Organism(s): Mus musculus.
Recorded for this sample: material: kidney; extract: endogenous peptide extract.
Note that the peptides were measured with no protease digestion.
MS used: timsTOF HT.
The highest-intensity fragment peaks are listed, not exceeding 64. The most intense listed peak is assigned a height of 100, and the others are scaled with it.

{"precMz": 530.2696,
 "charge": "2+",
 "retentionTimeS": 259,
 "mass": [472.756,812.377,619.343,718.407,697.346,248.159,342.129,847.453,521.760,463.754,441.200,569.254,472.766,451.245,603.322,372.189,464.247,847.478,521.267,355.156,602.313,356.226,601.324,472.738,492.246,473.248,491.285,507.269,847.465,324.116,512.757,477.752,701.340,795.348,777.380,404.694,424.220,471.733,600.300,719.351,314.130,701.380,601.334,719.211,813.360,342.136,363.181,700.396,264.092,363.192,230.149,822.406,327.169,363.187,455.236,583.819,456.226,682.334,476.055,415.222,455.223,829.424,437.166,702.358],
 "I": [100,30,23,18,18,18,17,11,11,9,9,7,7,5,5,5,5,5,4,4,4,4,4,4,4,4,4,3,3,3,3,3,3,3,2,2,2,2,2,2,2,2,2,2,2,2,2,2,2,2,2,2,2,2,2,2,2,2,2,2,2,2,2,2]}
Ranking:
1. DPEVQKDTK 99%
Mods: none; Bonds covered: 7 of 8; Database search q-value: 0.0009; Organism: Mus musculus
Identified fragments: 472.756 is y8^2+; 812.377 is b7; 619.343 is y5; 718.407 is y6; 697.346 is b6; 248.159 is y2; 342.129 is b3; 847.453 is y7; 521.760 is parent-NH3^2+; 463.754 is y8-H2O^2+; 441.200 is b4; 569.254 is b5; 372.189 is int QKD; 464.247 is y8-NH3^2+; 521.267 is parent-H2O^2+; 602.313 is y5-NH3; 356.226 is int VQK; 491.285 is y4; 324.116 is b3-H2O; 795.348 is b7-NH3; 314.130 is a3; 701.380 is y6-NH3; 601.334 is y5-H2O; 700.396 is y6-H2O; 230.149 is y2-H2O; 363.187 is y3; 415.222 is y7-H2O^2+